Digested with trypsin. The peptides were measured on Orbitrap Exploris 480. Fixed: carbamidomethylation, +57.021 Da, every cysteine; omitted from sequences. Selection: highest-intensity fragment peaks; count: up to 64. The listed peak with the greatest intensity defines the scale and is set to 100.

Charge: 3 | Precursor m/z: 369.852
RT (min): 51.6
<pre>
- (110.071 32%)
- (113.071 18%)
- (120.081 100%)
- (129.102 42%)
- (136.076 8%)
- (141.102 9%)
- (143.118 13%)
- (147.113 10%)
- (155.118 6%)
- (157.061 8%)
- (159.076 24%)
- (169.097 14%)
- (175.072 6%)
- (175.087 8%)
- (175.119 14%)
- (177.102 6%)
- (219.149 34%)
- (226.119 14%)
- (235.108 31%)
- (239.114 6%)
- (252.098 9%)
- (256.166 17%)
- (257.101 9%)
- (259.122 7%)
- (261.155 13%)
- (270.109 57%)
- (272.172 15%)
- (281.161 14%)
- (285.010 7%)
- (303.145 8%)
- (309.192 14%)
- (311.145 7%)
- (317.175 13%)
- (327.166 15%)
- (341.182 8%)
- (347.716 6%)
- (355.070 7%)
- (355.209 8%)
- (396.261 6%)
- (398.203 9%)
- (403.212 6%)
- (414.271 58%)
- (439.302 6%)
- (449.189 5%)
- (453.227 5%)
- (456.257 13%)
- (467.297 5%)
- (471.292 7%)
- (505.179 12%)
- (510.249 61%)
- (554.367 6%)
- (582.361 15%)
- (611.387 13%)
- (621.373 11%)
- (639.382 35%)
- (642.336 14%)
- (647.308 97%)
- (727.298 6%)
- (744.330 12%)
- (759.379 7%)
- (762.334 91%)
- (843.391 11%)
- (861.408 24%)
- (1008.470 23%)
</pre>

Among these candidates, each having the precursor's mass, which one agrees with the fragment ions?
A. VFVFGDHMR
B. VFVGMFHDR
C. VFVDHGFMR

C, sequence VFVDHGFMR. The matched b and y ions number 4 for A, 4 for B and 7 for C.

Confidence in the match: 99%
Peak annotations:
y1 +R 175.119
y3 +FM 453.227
y4 +G 510.249
y5 +H 647.308
y6 +D 762.334
y7 +V 861.408
y8 +F 1008.470
y6-H2O 744.330
y7-H2O 843.391
a2 219.149
imm H 110.071
imm F 120.081